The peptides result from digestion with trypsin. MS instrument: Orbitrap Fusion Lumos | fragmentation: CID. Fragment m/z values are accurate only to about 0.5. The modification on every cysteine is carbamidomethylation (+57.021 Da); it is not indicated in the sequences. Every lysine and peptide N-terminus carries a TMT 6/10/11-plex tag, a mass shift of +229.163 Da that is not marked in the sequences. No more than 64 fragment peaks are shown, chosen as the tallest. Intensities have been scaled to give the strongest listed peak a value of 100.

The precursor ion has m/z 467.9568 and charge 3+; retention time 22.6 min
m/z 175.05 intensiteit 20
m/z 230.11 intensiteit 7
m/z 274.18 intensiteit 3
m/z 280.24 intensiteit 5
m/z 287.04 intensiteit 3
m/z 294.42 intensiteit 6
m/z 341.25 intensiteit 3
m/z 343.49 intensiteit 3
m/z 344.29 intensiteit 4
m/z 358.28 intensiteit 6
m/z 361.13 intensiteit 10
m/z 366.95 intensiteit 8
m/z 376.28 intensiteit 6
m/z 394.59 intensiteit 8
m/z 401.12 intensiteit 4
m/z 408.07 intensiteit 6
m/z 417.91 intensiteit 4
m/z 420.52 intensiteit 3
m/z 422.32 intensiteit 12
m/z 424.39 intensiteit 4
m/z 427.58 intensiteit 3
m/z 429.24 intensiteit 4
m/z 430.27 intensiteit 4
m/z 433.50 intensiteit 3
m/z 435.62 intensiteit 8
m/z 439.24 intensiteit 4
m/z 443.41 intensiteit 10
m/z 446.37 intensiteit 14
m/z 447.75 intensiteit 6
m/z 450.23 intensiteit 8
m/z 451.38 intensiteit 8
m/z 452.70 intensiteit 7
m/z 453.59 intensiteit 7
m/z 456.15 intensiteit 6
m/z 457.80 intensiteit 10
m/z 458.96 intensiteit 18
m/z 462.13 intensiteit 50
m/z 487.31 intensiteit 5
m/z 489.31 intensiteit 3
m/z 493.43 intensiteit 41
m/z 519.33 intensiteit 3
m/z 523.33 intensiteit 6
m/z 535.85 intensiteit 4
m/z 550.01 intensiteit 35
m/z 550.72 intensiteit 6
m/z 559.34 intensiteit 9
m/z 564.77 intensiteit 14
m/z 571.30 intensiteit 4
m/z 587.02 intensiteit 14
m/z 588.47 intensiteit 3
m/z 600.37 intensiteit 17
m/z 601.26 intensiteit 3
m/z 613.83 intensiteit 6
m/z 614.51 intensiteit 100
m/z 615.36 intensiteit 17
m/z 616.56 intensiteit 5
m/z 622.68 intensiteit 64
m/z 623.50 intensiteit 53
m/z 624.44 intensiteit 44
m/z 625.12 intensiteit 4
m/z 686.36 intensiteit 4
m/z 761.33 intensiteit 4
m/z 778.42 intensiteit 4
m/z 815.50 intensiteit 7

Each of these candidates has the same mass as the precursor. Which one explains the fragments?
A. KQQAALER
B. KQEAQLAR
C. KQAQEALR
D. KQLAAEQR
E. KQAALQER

A = KQQAALER.

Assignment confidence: 0.98
Assignments: 175.05 (y1), 280.24 (y5++), 344.29 (y6++), 422.32 (b3++), 457.80 (b4++), 493.43 (b5++), 550.01 (b6++), 614.51 (b7++), 559.34 (y5 or a1), 462.13 (p-H2O+++)